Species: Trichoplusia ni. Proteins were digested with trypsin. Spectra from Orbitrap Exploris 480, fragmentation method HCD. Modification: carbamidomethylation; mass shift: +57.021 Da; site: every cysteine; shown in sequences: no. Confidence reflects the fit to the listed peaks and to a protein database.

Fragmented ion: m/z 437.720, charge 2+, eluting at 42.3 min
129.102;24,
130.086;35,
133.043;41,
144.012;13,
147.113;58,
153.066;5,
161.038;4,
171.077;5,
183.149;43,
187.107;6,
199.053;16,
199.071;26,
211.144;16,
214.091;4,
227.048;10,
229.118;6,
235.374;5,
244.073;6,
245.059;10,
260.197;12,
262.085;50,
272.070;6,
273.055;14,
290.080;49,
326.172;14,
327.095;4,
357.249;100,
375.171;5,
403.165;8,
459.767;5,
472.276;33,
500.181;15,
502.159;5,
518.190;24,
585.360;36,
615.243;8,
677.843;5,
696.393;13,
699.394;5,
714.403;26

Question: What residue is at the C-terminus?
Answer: It is lysine (K).

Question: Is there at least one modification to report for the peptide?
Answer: No, none.

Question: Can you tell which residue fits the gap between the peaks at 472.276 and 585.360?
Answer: Measured gap 113.084 versus residue mass 113.084: a match to leucine or isoleucine (L/I).

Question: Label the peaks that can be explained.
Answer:
m/z 147.113: y1+
m/z 260.197: y2+
m/z 357.249: y3+
m/z 472.276: y4+
m/z 585.360: y5+
m/z 714.403: y6+
m/z 290.080: b2+
m/z 403.165: b3+
m/z 518.190: b4+
m/z 615.243: b5+
m/z 129.102: y1-H2O+
m/z 130.086: y1-NH3+
m/z 696.393: y6-H2O+
m/z 272.070: b2-H2O+
m/z 500.181: b4-H2O+
m/z 133.043: a1+
m/z 262.085: a2+
m/z 375.171: a3+
m/z 183.149: int(PI-CO)
m/z 211.144: int(PI)
m/z 229.118: int(ID)
m/z 326.172: int(IDP)

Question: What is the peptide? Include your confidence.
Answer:
1. CEIDPIK (confidence 99%)

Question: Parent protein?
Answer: Engulfment and cell motility protein 1 (LOC113497273, A0A7E5VW33), residues 377 to 383.

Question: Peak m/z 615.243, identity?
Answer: m/z 615.243 is b5+: the first 5 residues (CEIDP), charge 1+.